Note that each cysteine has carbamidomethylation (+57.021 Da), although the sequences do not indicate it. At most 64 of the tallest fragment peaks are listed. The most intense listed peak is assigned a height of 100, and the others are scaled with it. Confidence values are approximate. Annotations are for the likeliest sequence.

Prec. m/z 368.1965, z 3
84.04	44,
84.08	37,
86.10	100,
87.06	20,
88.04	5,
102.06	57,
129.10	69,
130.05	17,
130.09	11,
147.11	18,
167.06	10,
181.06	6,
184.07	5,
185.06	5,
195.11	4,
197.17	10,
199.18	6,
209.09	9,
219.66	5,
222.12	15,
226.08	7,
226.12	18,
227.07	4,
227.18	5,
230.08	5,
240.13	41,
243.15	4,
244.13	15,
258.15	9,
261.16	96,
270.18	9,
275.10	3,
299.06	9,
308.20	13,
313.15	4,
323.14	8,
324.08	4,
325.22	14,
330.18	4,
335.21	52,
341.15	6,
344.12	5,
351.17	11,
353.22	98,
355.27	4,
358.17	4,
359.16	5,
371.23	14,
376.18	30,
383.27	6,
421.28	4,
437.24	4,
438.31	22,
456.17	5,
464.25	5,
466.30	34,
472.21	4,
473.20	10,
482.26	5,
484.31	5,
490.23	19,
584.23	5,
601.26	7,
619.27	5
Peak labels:
imm L/I: 86.10
b3-H2O: 353.22
y2: 261.16
y1-H2O: 129.10
imm E: 102.06
imm E-H2O: 84.04
imm K-NH3: 84.08
y3: 376.18
imm N: 87.06
y1: 147.11
y2-NH3: 244.13
b3: 371.23
y1-NH3: 130.09
y3-NH3: 359.16
y2-H2O: 243.15
y3-H2O: 358.17
ID: IEKNEIN[Deamidated]NK
P(correct): 0.98
Modifications: deamidation on N7; Formula: C46H79N13O18; Calculated monoisotopic mass: 1101.5666 Da; Error: +1.0 ppm; Order not fixed by the main ion series: I1-K3, N4-I6

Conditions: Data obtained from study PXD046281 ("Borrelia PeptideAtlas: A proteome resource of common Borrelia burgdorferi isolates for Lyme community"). The sample under study is from Borreliella burgdorferi. Sample conditions: run type: fraction series; strain: B31-5A4; extract: total proteome, high pH reversed-phase fractionation; fraction: fraction 1.